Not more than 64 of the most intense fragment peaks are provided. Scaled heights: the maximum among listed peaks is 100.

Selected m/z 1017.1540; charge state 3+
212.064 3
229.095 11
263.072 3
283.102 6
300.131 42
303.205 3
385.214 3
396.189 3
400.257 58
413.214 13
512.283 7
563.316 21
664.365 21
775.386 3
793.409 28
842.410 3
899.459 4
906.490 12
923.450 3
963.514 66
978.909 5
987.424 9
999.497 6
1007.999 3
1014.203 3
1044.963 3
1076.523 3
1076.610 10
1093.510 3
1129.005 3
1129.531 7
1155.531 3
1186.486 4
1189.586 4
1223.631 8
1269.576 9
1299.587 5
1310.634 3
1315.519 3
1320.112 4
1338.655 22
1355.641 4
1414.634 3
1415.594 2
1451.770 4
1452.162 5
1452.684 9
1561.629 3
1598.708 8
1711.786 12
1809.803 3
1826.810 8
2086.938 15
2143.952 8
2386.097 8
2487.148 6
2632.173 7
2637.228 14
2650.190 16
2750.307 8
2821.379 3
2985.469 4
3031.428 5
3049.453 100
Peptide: NNAIVC[Carbamidomethyl]NIGHFDNEIDM[Oxidation]LGLETYPGVK
Assignment confidence: 99%
Next best: nothing close
Modifications: carbamidomethylation on C6 and oxidation on M17
Formula: C132H205N35O44S2
Calculated monoisotopic mass: 3048.4321 Da
Neutral mass: 3048.440 Da
Order not fixed by the main ion series: N7-H10, F11-D12, N13-E14, G25-V26
Identified fragments:
y3: 303.205
y4: 400.257
y5: 563.316
y6: 664.365
y7: 793.409
y8: 906.490
y9: 963.514
y10: 1076.610
y11: 1223.631
y12: 1338.655
y13: 1451.770
y21(2+): 1189.586
y22(2+): 1269.576
y23: 2637.228
y24: 2750.307
y25: 2821.379
b2: 229.095
b3: 300.131
b4: 413.214
b5: 512.283
b10: 1093.510
b12: 1355.641
b14: 1598.708
b15: 1711.786
b16: 1826.810
b17(2+): 987.424
b18: 2086.938
b19: 2143.952
b20(2+): 1129.005
b21: 2386.097
b22: 2487.148
b23: 2650.190
b26(2+): 1452.162
y7-H2O: 775.386
b2-NH3: 212.064
b3-NH3: 283.102
b4-NH3: 396.189
b16-NH3: 1809.803
b17-NH3(2+): 978.909
b23-H2O: 2632.173
p: 3049.453
internal DM[Oxidation]: 263.072

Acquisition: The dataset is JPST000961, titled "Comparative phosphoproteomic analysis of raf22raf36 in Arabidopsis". The origin of the sample is Arabidopsis thaliana. Digestion enzyme: trypsin. Recorded on TripleTOF 5600.